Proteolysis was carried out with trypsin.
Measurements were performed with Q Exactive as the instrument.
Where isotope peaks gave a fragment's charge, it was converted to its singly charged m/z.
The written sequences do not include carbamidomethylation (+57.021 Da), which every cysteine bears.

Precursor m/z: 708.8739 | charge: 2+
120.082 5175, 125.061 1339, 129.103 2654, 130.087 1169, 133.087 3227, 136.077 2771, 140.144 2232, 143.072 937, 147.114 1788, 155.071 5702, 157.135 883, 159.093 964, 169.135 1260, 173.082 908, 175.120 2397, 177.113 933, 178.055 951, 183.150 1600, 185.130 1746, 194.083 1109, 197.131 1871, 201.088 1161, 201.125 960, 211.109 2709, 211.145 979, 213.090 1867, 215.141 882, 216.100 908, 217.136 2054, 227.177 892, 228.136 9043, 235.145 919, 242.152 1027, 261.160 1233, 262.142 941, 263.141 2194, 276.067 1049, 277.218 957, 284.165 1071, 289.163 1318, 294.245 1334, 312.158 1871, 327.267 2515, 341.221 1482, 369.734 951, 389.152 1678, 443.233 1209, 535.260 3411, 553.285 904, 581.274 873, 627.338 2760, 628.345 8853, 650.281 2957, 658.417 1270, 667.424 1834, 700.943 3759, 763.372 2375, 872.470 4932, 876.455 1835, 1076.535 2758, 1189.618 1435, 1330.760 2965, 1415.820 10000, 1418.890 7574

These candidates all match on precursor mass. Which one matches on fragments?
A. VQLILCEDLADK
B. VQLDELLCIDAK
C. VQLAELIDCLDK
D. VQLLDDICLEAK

Choose C, VQLAELIDCLDK. Matched b and y ions by option: 6 for A, 5 for B, 10 for C and 5 for D.

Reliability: high
Interpreted peaks: b2 (228.136); y4 (535.260); y5 (650.281); y9 (1076.535); b2-NH3 (211.109); y1-H2O (129.103); y6 (763.372); y7 (876.455); y1 (147.114); IDC internal (389.152); b3 (341.221); y10 (1189.618); y1-NH3 (130.087); y2 (262.142)